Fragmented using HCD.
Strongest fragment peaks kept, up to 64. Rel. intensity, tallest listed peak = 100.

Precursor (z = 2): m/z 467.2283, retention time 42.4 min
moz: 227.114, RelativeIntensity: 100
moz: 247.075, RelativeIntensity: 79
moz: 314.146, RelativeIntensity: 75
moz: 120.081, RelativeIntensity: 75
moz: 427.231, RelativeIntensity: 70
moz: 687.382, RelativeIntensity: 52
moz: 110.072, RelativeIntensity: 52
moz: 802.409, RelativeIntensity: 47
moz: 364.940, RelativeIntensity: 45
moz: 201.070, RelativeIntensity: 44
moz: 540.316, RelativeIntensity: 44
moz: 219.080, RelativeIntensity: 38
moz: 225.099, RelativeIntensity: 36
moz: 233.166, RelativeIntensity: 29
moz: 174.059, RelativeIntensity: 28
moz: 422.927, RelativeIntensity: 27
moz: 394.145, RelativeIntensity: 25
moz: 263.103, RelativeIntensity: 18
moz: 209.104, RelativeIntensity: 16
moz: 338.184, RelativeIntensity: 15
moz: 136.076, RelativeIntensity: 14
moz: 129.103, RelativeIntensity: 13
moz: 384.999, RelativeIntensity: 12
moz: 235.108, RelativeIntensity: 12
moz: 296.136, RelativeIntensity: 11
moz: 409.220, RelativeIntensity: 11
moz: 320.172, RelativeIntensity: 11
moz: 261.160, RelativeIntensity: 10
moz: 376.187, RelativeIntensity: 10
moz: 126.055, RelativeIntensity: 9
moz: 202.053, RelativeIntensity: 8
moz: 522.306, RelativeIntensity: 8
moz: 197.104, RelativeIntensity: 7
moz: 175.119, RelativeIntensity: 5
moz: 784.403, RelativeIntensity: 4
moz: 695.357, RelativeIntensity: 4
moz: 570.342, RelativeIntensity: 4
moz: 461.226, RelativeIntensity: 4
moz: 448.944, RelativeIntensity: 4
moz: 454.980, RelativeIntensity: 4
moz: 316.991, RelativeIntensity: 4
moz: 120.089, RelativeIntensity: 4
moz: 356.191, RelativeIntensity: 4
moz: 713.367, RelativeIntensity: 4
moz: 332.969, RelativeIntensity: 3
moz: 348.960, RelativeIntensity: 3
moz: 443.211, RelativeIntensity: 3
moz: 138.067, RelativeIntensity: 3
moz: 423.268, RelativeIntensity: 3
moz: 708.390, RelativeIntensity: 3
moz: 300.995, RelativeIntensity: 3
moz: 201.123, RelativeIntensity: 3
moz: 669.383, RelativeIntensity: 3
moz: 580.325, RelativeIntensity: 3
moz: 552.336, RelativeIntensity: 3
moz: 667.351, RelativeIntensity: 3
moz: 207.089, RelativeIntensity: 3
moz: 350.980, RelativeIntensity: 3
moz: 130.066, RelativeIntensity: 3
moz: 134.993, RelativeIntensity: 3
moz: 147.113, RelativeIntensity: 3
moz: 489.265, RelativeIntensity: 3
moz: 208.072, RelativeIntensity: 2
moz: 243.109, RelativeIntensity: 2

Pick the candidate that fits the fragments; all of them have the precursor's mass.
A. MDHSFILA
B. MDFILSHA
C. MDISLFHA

The answer is B.

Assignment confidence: 99%
Identified fragments:
mz,ion
110.072,imm. H
120.081,imm. F
197.104,internal SH-CO
201.123,internal LS
207.089,internal SH-H2O
209.104,y2-H2O+
219.080,a2+
225.099,internal SH
227.114,y2+
233.166,internal FI-CO
235.108,internal DF-CO
247.075,b2+
261.160,internal FI
263.103,internal DF
296.136,y3-H2O+
314.146,y3+
320.172,internal LSH-H2O
338.184,internal LSH
376.187,internal DFI
394.145,b3+
409.220,y4-H2O+
427.231,y4+
522.306,y5-H2O+
540.316,y5+
687.382,y6+
784.403,y7-H2O+
802.409,y7+